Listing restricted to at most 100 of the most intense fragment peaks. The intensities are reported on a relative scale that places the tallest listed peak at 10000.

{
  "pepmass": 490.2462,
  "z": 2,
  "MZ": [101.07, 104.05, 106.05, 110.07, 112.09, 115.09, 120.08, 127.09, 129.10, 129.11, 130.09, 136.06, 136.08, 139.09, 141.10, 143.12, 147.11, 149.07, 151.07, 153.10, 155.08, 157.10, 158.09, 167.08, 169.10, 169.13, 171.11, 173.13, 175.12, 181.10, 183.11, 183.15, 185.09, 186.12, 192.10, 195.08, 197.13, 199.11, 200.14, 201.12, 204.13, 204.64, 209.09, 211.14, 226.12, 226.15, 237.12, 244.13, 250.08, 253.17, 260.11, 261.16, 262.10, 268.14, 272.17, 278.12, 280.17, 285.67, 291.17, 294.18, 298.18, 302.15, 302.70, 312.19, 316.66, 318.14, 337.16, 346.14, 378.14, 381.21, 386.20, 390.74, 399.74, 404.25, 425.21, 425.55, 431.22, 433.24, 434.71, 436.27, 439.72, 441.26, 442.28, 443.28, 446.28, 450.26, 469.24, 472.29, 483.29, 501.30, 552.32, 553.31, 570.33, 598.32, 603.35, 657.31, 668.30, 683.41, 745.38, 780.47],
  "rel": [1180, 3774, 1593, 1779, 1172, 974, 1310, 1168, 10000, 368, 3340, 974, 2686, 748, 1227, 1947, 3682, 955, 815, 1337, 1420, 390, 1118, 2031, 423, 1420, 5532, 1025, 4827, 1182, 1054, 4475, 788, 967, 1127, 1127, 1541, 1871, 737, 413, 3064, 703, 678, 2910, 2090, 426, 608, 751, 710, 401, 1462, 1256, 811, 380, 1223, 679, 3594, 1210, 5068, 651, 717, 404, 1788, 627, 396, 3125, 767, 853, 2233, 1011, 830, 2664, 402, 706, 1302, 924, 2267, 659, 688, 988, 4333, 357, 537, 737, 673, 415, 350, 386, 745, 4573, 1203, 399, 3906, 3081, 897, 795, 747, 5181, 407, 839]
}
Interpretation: TPLS[Phospho]PLSGK
Match probability: 0.99
Mods: phosphorylation on S4
Calculated mass: 978.4787 Da
Error: -0.9 ppm
Explained intensity: 44%
Backbone bonds with an ion: 8 of 8
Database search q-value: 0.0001
From protein: PX domain-containing protein (NCU04585, Q1K654)
Order not fixed by the main ion series: none
Interpreted peaks: y1 147.11, y2 204.13, y3 291.17, y4 404.25, y5 501.30, y6 668.30, y8++ 439.72, b2 199.11, b3 312.19, y1-H2O 129.10, y1-NH3 130.09, y2-H2O 186.12, y5-H2O 483.29, y6-H3PO4 570.33, y6-H3PO4++ 285.67, y7-H3PO4 683.41, y8-H3PO4 780.47, y8-H3PO4++ 390.74, b2-H2O 181.10, b3-H2O 294.18, b4-H3PO4 381.21, a2 171.11, precursor-H3PO4++ 441.26, internal-PLS-H2O 280.17, internal-PLS 298.18, internal-PLS[Phospho] 378.14

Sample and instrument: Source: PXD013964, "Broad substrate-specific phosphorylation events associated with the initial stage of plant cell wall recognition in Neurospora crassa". The specimen is from Neurospora crassa. Conditions of this sample: strain: FGSC 2489; genotype: wild type; medium: Vogel's salts, pre-grown on 2% sucrose; treatment: glucomannodextrins; dose: 2 mM; time: 2 minute; extract: IMAC phosphopeptide enrichment. The proteins underwent trypsin digestion. These spectra were measured on Q Exactive.